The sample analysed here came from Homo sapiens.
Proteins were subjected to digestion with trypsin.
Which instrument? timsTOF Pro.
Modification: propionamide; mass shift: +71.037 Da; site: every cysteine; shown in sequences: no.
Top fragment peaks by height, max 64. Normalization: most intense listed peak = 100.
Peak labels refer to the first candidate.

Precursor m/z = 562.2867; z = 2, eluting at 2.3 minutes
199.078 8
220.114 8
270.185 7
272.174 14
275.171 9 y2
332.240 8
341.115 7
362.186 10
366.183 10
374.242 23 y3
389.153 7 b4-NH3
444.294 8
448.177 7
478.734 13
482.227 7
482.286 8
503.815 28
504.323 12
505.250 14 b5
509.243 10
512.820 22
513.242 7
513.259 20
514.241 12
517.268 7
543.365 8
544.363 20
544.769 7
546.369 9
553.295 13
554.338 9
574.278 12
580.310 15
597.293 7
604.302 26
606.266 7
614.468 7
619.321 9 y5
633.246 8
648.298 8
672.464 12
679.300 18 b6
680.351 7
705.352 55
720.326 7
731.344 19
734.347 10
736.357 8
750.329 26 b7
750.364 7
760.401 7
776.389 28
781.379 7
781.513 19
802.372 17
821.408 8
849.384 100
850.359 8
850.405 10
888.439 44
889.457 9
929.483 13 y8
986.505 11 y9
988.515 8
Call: HGPNVCAVQK
P(correct): 0.80